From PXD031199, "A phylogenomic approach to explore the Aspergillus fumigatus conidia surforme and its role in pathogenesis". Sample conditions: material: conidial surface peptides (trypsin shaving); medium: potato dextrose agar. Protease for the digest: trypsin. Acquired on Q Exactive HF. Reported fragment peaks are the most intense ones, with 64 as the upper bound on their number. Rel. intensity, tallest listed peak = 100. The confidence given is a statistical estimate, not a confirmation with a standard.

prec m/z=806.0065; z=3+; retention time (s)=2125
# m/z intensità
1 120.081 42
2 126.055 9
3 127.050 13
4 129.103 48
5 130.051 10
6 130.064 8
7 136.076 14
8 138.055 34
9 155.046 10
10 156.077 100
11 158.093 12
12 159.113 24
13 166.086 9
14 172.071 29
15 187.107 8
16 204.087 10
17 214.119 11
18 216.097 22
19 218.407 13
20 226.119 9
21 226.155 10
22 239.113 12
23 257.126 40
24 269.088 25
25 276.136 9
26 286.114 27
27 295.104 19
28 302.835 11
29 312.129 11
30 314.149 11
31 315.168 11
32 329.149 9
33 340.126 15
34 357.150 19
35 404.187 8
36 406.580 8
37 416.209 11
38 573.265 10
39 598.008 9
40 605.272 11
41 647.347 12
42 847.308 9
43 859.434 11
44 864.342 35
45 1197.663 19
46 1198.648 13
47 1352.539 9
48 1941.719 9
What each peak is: 120.081 imm. F, 155.046 b2-NH3, 156.077 y1, 172.071 b2, 214.119 int. NV, 216.097 int. TN, 239.113 y2-H2O, 257.126 y2, 269.088 b3-NH3, 276.136 int. QF, 286.114 b3, 315.168 int. TNV, 340.126 b4-NH3, 357.150 b4, 404.187 y3, 605.272 y5, 847.308 y8-NH3, 864.342 y8
Putative IDs:
  GNNAQFTNVEDM(ox)SKGSDSNFTH, 0.90
Theoretical neutral mass: 2415.0033 Da | Mass error: -2.3 ppm | Share of listed intensity explained: 52% | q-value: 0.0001 | Source protein: Yeast cell wall synthesis Kre9/Knh1-like N-terminal domain-containing protein (ALT_9241, A0AAN4PRW2)